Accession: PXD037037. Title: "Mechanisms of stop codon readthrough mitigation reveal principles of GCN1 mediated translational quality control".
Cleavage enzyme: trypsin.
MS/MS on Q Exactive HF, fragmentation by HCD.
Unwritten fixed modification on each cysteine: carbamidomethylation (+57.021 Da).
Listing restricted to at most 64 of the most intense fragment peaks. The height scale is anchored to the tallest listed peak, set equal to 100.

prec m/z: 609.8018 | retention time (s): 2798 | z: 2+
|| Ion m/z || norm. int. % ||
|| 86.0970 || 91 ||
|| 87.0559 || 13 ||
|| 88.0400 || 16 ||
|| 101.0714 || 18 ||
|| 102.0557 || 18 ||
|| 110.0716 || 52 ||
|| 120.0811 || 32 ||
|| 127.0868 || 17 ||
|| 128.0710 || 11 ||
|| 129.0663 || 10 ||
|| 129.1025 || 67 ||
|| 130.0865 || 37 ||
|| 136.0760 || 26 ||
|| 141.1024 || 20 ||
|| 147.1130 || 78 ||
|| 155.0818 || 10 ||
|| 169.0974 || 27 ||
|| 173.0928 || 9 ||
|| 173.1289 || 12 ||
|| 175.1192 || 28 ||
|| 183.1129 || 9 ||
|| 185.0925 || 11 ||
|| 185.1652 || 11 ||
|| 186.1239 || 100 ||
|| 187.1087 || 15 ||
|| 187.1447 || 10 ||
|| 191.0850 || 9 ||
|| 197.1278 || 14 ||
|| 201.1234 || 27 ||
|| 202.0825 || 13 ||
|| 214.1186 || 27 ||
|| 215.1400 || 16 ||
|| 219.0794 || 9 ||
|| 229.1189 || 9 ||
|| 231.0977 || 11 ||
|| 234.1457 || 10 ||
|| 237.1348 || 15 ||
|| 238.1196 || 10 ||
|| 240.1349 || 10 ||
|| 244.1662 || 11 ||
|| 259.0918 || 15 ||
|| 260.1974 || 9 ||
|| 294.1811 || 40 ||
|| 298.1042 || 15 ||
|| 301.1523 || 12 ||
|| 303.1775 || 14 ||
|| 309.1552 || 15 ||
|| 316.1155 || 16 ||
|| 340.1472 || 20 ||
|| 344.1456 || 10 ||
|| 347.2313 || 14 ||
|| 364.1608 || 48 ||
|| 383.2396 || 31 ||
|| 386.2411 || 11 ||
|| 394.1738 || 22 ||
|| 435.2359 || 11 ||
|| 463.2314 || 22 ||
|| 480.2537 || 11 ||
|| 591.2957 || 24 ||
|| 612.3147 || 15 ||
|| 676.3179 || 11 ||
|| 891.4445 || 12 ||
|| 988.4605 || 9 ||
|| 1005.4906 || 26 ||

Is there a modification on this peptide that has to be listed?
None to report.

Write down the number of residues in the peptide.
11 amino acid residues.

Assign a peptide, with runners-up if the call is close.
NVNSNVEDSLK (confident)

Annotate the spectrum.
147.1130 y1 +K, 260.1974 y2 +L, 347.2313 y3 +S, 591.2957 y5 +ED, 891.4445 y8 +SNV, 1005.4906 y9 +N, 214.1186 b2 +NV, 129.1025 y1-18, 130.0865 y1-17, 988.4605 y9-17, 87.0559 a1, 186.1239 a2, 301.1523 VNS internal, 344.1456 VED internal, 86.0970 immonium L/I, 88.0400 immonium D, 102.0557 immonium E

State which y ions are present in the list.
y1, y2, y3, y5, y8 and y9.

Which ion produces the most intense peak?
Identity of m/z 186.1239: a2 - the first 2 residues (NV), charge 1+, minus CO.

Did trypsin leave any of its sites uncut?
No.

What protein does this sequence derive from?
hydroxymethylglutaryl-CoA lyase (CELE_Y71G12B.10, Q95XN1, Caenorhabditis elegans), residues 125 to 135.